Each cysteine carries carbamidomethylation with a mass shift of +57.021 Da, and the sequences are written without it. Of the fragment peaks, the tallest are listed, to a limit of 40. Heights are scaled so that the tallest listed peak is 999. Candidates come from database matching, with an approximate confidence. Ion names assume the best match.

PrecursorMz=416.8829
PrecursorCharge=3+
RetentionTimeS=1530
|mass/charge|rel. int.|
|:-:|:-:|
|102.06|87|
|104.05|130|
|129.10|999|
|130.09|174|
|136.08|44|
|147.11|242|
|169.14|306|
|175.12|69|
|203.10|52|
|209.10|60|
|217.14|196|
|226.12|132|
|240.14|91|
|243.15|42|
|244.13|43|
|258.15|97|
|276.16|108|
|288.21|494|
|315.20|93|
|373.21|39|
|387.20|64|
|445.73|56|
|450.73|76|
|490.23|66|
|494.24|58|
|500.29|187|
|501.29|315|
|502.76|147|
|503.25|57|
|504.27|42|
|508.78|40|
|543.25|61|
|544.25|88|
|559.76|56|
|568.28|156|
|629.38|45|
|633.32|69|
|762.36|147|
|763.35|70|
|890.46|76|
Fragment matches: 102.06: immonium E | 104.05: immonium M | 129.10: y1-H2O | 130.09: y1-NH3 | 147.11: y1 | 203.10: y3(2+) | 217.14: a2 | 244.13: y4-NH3(2+) | 258.15: y2-H2O | 276.16: y2 | 387.20: y3-H2O | 445.73: y7(2+) | 494.24: y8-NH3(2+) | 502.76: y8(2+) | 504.27: y4 | 543.25: b9-NH3(2+) | 559.76: y9-NH3(2+) | 568.28: y9(2+) | 633.32: y5 | 762.36: y6 | 890.46: y7
Candidate: LMNKEEVEEK
Probability: 99%
Other possibilities: none
Mods: none
Theoretical neutral mass: 1247.6068 Da
Precursor error: +16.1 ppm
Backbone bonds with an ion: 9 of 9
Source protein: Catabolite control protein A (ccpA, A0A4R9CF12)
Position in protein: 309-318
Species: Carnobacterium divergens
Measured neutral mass: 1247.627 Da
Stretches of unproven order: none

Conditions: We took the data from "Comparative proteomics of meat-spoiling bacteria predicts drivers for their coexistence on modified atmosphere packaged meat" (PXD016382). Recorded for this sample: material: bacterial cells; medium: meat simulation medium; time: exponential growth phase. Enzymatic digestion was performed using trypsin. Measured on Q Exactive HF-X (HCD).